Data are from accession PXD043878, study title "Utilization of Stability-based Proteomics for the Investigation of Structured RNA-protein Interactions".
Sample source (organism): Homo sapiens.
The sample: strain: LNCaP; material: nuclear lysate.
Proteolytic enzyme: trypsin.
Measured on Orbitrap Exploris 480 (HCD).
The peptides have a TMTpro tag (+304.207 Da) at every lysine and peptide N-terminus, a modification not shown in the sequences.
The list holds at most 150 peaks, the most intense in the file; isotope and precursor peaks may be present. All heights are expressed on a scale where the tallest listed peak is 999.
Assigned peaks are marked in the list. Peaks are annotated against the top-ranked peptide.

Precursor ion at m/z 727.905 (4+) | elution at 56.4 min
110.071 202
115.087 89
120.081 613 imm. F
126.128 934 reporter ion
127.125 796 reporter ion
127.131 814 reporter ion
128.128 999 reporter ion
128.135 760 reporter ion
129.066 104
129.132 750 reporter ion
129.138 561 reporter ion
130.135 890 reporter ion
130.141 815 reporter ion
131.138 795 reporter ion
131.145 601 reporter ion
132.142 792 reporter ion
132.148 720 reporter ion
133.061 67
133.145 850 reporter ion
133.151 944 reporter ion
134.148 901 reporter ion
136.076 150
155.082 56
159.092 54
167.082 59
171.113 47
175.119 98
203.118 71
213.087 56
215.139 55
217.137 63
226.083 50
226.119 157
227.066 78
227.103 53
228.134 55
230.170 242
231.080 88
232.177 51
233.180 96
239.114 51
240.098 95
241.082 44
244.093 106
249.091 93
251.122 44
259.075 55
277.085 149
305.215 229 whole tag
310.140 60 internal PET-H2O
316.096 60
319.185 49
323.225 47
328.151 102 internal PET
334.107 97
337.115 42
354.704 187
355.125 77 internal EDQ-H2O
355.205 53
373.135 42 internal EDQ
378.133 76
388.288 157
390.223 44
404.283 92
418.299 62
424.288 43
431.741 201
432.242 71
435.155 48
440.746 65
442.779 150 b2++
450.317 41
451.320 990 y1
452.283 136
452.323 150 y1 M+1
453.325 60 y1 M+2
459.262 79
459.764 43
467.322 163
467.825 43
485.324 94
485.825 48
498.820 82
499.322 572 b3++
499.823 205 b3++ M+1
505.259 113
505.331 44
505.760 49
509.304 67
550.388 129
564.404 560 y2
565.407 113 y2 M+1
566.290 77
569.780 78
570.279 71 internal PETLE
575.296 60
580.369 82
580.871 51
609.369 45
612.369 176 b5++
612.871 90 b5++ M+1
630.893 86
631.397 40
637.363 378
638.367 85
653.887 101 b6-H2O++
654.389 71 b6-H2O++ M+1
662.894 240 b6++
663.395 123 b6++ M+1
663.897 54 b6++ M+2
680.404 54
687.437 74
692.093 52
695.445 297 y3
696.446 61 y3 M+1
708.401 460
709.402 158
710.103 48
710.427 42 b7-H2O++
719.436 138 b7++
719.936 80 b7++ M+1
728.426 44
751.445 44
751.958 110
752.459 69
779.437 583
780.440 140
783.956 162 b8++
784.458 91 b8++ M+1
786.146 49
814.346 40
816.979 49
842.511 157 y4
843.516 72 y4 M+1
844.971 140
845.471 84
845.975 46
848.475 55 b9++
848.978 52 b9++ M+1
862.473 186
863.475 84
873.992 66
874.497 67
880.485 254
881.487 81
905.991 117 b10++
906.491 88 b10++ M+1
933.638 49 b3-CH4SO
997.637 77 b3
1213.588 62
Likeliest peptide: M[Oxidation]KIPETLEEDQQFMLK (prob. 99%)
Modifications: oxidation on M1 | Calculated monoisotopic mass: 2907.5907 Da | Share of listed intensity explained: 68% | Bonds covered: 12 of 15 | Protein's organism: Homo sapiens | Order not shown by the fragments: M1-K2, P4-E5